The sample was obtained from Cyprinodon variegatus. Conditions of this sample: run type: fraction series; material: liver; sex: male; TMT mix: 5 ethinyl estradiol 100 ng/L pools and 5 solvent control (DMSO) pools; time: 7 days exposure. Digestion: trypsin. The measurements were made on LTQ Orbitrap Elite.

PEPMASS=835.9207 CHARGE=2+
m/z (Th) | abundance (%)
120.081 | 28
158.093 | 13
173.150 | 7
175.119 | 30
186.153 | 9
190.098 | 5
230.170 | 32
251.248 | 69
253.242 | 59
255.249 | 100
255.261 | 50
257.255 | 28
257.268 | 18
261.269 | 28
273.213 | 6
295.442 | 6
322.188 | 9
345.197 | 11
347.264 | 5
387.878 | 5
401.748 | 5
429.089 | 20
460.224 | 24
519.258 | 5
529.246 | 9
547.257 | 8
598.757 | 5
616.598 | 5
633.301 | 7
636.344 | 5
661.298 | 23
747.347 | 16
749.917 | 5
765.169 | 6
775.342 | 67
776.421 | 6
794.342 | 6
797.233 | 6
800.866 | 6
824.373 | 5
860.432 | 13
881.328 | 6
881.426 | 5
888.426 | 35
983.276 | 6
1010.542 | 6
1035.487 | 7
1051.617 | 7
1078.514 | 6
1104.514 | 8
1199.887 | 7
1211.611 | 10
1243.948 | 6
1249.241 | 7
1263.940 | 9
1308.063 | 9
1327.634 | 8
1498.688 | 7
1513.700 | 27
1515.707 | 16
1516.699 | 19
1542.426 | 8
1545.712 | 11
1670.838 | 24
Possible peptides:
1. [+229.1629]-DDSNNLFSVQFR [0.99]
Modifications: a TMT 6/10/11-plex tag on the N-terminus
Elemental formula: C70[13C]4H112N19[15N]O24
Precursor error: +0.3 ppm
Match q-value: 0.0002
Protein match: Presequence protease, mitochondrial (A0A3Q2GDE1)
Observed mass: 1669.827 Da
Order not fixed by the main ion series: S8-Q10
Annotated peaks: 175.119 [y1 +R] | 322.188 [y2 +F] | 636.344 [y5 +SVQ] | 1010.542 [y8 +NLF] | 1211.611 [y10 +SN] | 345.197 [b1 +[+229.1629]-D] | 460.224 [b2 +D] | 547.257 [b3 +S] | 661.298 [b4 +N] | 775.342 [b5 +N] | 888.426 [b6 +L] | 1035.487 [b7 +F] | 158.093 [y1-NH3] | 529.246 [b3-H2O] | 1104.514 [b8-H2O] | 519.258 [a3] | 633.301 [a4] | 747.347 [a5] | 860.432 [a6] | 1670.838 [prec] | 120.081 [immonium F] | 230.170 [cleaved tag]